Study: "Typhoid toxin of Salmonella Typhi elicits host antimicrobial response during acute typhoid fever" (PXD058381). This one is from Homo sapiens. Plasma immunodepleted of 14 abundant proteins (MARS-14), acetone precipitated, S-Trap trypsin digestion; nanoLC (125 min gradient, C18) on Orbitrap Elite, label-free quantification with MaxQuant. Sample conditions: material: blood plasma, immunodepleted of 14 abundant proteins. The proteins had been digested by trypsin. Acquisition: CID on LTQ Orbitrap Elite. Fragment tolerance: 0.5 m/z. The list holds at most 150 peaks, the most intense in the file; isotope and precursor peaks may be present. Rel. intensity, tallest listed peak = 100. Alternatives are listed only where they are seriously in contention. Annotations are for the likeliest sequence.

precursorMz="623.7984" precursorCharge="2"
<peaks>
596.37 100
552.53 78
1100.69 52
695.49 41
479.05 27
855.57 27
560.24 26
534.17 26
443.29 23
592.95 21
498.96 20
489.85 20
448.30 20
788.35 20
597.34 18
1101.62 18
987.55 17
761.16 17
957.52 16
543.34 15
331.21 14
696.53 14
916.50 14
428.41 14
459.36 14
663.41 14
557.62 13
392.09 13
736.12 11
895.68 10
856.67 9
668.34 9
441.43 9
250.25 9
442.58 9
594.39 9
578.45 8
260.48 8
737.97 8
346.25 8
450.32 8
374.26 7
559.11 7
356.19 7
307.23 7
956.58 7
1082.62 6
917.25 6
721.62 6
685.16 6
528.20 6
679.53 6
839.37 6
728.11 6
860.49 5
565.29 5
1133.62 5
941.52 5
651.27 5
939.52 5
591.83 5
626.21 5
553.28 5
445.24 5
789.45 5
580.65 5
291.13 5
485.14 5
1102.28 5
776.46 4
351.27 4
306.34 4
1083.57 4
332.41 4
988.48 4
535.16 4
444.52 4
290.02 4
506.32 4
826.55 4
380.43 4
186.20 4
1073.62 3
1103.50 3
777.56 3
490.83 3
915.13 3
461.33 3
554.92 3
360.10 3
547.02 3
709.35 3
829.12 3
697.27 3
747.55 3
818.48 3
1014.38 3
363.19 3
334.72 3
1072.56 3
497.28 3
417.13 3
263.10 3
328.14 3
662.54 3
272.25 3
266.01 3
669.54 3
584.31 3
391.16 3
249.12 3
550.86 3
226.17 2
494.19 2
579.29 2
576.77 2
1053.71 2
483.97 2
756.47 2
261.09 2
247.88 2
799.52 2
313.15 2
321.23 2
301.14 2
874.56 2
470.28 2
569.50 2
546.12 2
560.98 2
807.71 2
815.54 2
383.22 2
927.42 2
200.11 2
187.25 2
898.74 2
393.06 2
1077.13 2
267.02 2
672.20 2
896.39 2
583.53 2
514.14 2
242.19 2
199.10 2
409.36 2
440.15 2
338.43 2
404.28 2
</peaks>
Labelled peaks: 260.48 [y2], 263.10 [a2], 291.13 [b2], 331.21 [y3], 374.26 [b3-H2O], 392.09 [b3], 393.06 [b3 iso1], 428.41 [y7²⁺], 441.43 [y4-H2O], 459.36 [y4], 479.05 [y8²⁺], 534.17 [b4-H2O], 535.16 [b4-H2O iso1], 552.53 [y9²⁺], 596.37 [y5], 597.34 [y5 iso1], 651.27 [b5], 695.49 [y6], 696.53 [y6 iso1], 788.35 [b6], 789.45 [b6 iso1], 855.57 [y7], 856.67 [y7 iso1], 916.50 [b7], 956.58 [y8], 987.55 [b8], 988.48 [b8 iso1], 1082.62 [b9-H2O], 1100.69 [b9], 1101.62 [b9 iso1]
Proposed sequence: [Formyl]-DFTC[Carbamidomethyl]VHQALK (90%)
Elemental formula: C54H83N15O17S
Share of listed intensity explained: 48%
Cleavages seen: 9 of 9
Species: Homo sapiens
Neutral mass: 1245.582 Da